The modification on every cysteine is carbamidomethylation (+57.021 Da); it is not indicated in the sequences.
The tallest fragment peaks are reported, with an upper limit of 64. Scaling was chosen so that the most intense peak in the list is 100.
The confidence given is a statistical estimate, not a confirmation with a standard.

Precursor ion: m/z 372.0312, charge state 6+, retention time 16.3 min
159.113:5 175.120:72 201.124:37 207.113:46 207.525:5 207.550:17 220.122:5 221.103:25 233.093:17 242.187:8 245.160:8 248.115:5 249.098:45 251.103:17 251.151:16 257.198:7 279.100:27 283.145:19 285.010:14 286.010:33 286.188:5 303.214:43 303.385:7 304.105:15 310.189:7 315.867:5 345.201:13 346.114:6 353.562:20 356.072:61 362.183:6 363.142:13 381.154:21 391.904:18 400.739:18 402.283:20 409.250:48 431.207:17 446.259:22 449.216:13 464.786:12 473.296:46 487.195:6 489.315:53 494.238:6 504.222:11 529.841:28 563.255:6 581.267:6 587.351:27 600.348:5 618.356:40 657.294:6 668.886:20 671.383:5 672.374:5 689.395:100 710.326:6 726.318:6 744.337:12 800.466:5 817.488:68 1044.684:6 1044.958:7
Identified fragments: 175.120 y1 | 303.214 y2 | 402.283 y3 | 489.315 y4 | 245.160 y4^2+ | 618.356 y5 | 689.395 y6 | 345.201 y6^2+ | 817.488 y7 | 409.250 y7^2+ | 473.296 y8^2+ | 315.867 y8^3+ | 529.841 y9^2+ | 353.562 y9^3+ | 587.351 y10^2+ | 391.904 y10^3+ | 668.886 y11^2+ | 446.259 y11^3+ | 279.100 b2 | 657.294 b5 | 744.337 b6 | 286.188 y2-NH3 | 600.348 y5-H2O | 671.383 y6-H2O | 672.374 y6-NH3 | 800.466 y7-NH3 | 400.739 y7-NH3^2+ | 464.786 y8-NH3^2+ | 726.318 b6-H2O | 251.103 a2 | 201.124 int(LS) | 242.187 int(LK) | 251.151 int(HL) | 257.198 int(KK) | 381.154 int(DQH) | 494.238 int(DQHL)
Ranking: {"YDQHLSFYDLKKAESVKR": "very high"}
Modified residues: none
Calculated monoisotopic mass: 2226.1433 Da
Error: +0.1 ppm
Matched intensity: 67%
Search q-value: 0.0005
Observed mass: 2226.144 Da
Stretches of unproven order: Y1-D2, Q3-L5

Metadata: The peptides result from digestion with trypsin. MS2 spectra: HCD, acquired on Q Exactive HF.